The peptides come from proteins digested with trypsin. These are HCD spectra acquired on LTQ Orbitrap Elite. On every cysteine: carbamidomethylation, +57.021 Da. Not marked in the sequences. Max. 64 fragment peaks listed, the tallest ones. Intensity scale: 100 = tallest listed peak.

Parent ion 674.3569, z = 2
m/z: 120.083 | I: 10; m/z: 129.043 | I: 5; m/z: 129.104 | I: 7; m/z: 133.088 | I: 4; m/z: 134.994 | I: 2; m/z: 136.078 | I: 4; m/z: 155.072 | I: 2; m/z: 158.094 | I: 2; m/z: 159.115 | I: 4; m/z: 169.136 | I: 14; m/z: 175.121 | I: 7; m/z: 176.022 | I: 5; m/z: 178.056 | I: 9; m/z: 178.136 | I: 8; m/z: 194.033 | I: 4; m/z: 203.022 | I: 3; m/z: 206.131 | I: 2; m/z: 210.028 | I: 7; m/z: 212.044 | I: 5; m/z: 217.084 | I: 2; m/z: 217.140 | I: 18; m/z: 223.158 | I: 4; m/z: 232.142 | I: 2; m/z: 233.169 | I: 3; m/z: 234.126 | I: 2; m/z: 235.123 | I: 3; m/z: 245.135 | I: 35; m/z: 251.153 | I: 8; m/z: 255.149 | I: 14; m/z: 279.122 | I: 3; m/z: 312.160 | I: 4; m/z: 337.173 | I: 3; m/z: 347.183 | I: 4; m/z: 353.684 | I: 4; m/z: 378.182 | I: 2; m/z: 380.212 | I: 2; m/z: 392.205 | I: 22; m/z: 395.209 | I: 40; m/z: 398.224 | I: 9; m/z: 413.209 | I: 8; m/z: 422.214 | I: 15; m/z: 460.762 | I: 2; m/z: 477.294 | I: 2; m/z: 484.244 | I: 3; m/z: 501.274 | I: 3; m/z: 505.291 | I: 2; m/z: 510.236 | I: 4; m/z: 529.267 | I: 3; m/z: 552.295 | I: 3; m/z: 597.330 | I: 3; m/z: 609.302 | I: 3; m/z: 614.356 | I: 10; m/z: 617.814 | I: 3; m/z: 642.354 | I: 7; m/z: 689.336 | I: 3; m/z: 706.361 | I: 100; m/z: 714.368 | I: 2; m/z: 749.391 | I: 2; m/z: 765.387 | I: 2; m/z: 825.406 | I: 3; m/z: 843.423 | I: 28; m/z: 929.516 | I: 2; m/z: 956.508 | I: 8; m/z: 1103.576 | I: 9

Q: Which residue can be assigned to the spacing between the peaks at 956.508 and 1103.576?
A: Observed 147.068, residue mass 147.068, matched to phenylalanine (F).

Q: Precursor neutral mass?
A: 1346.699 Da; that is (m/z − 1.00728) times 2.

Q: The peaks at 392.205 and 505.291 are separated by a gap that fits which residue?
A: A residue mass of 113.084, that of leucine or isoleucine (L/I), matches the observed gap of 113.086.

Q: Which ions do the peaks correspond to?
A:
mz,ion
120.083,imm. F
136.078,imm. Y
158.094,y1-NH3
175.121,y1
217.140,a2
223.158,int(LH-CO)
232.142,y2
235.123,int(HP)
245.135,b2
251.153,int(LH)
279.122,int(MF)
312.160,int(PVD)
353.684,y6++
378.182,y3-NH3
392.205,b3
395.209,y3
398.224,int(FLH)
413.209,y7-H2O++
422.214,y7++
477.294,a4
505.291,b4
510.236,y4
529.267,int(MFLH)
552.295,y9++
609.302,y5
614.356,a5
617.814,y10++
642.354,b5
689.336,y6-NH3
706.361,y6
825.406,y7-H2O
843.423,y7
956.508,y8
1103.576,y9

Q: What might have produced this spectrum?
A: LMFLHPVDYGR
Assignment confidence: good
Runners-up: n/a

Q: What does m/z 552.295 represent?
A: m/z 552.295 corresponds to y9++, i.e. the last 9 residues (FLHPVDYGR), charge 2+.

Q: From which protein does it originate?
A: Nonsense-mediated mRNA decay factor SMG5 (Smg5, Q6ZPY2), residues 66 to 76.

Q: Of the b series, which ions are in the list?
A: b2, b3, b4 and b5.

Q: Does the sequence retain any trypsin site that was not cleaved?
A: Zero.